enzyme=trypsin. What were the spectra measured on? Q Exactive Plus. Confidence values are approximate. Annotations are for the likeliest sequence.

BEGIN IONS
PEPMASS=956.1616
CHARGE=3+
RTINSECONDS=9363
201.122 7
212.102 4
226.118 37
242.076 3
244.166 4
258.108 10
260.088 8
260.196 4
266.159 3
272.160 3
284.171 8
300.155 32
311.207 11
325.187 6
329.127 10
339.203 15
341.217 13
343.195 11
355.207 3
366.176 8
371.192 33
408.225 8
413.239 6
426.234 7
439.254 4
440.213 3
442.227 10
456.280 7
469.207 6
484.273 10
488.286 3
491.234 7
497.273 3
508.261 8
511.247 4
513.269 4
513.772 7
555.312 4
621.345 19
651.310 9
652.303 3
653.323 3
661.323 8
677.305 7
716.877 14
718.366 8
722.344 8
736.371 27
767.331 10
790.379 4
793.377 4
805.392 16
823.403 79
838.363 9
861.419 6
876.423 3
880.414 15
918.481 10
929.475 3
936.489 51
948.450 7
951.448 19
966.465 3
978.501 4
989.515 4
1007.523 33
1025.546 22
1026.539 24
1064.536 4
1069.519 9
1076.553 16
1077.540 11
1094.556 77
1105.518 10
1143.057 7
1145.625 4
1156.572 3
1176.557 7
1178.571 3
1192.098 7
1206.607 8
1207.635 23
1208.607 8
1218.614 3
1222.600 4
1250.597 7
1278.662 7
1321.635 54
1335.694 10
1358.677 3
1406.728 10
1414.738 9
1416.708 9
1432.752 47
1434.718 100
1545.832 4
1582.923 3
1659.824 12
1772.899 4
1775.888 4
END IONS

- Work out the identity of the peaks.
  201.122 internal-LS | 226.118 internal-PGA | 258.108 internal-ADA | 266.159 y2-H2O | 272.160 a3 | 284.171 y2 | 300.155 b3 | 339.203 internal-LPGA | 343.195 a4 | 355.207 y3 | 366.176 internal-HLD | 371.192 b4 | 426.234 internal-PGALS | 456.280 a5 | 484.273 b5 | 491.234 y4-NH3 | 497.273 internal-PGALSA | 508.261 y4 | 555.312 b6 | 621.345 y5 | 661.323 b14++ | 716.877 y14++ | 718.366 y6-H2O | 736.371 y6 | 805.392 y7-H2O | 823.403 y7 | 918.481 y8-H2O | 936.489 y8 | 978.501 b11 | 989.515 y9-H2O | 1007.523 y9 | 1076.553 y10-H2O | 1077.540 y21++ | 1094.556 y10 | 1156.572 y23++ | 1192.098 y24++ | 1206.607 b13 | 1207.635 y11 | 1278.662 y12 | 1321.635 b14 | 1335.694 y13 | 1406.728 a15 | 1414.738 y14-H2O | 1416.708 b15-H2O | 1432.752 y14 | 1434.718 b15 | 1545.832 y15 | 1659.824 b18 | 1772.899 b19 | 1775.888 y17

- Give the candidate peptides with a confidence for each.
  1. IADALASAAGHLDDLPGALSALSDLH[Oxidation]AHK (confidence 0.90)

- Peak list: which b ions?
  b3, b4, b5, b6, b11, b13, b14, b15, b18 and b19.

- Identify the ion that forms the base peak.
  Ion b15 is the peak at m/z 1434.718: the first 15 residues (IADALASAAGHLDDL), charge 1+.